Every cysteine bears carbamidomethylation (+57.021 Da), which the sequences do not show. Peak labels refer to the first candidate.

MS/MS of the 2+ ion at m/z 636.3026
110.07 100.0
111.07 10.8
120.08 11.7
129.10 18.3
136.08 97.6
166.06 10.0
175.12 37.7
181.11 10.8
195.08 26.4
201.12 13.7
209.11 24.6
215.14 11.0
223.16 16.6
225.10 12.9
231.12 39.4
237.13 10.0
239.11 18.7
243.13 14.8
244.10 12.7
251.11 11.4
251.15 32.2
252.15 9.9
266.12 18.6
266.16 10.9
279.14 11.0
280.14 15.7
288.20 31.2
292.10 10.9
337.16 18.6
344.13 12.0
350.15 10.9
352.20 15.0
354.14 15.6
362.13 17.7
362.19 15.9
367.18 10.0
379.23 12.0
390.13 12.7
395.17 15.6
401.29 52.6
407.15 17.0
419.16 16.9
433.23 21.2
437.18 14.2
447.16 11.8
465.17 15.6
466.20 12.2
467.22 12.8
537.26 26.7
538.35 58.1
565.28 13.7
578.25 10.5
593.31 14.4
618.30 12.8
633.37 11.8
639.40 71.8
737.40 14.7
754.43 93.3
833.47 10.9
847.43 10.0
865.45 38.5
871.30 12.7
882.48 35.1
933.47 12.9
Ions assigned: 175.12 is y1 | 288.20 is y2 | 401.29 is y3 | 538.35 is y4 | 639.40 is y5 | 754.43 is y6 | 882.48 is y7 | 390.13 is b3 | 737.40 is y6-NH3 | 865.45 is y7-NH3 | 433.23 is y7-NH3++ | 362.13 is a3 | 223.16 is internal HL-CO | 239.11 is internal TH | 244.10 is internal QD | 251.15 is internal HL | 352.20 is internal THL | 354.14 is internal DTH | 467.22 is internal DTHL | 110.07 is immonium H | 136.08 is immonium Y
Best hit: (pyro)-QDYQDTHLLR (0.99)
Theoretical neutral mass: 1270.5942 Da
Precursor mass error: -2.8 ppm
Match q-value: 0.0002
Protein match: Uncharacterized protein (LOC103345049, G1U335)
Residues: 477-486
Organism: Oryctolagus cuniculus
Observed mass: 1270.591 Da

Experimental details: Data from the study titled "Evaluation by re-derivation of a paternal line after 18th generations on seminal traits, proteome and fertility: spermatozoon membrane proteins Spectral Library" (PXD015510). Sample species: Oryctolagus cuniculus cuniculus. Protein cleavage by trypsin. The spectra were recorded on TripleTOF 5600.